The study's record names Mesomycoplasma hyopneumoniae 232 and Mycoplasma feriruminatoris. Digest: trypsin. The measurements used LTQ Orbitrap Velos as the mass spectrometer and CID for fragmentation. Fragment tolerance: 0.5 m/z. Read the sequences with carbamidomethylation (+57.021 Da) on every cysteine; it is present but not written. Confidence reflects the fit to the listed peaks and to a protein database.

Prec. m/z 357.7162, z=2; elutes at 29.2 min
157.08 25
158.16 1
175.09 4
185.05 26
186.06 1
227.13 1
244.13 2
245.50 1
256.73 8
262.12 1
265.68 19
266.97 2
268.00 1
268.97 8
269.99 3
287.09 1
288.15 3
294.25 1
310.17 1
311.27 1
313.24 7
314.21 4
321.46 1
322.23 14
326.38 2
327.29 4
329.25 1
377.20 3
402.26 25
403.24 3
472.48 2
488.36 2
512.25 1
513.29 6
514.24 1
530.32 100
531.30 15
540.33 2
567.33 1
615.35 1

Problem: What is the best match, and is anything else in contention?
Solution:
* IAGANLR | strong

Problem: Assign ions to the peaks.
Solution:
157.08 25 y1-H2O or a2
158.16 1 ?
175.09 4 y1
185.05 26 b2
186.06 1 ?
227.13 1 ?
244.13 2 ?
245.50 1 ?
256.73 8 ?
262.12 1 ?
265.68 19 y5²⁺
266.97 2 ?
268.00 1 ?
268.97 8 ?
269.99 3 ?
287.09 1 ?
288.15 3 y2
294.25 1 ?
310.17 1 ?
311.27 1 ?
313.24 7 b4
314.21 4 ?
321.46 1 ?
322.23 14 ?
326.38 2 ?
327.29 4 ?
329.25 1 ?
377.20 3 ?
402.26 25 y3
403.24 3 y3 isotope
472.48 2 ?
488.36 2 ?
512.25 1 ?
513.29 6 y5-NH3
514.24 1 y5-NH3 isotope
530.32 100 y5
531.30 15 y5 isotope
540.33 2 b6
567.33 1 ?
615.35 1 ?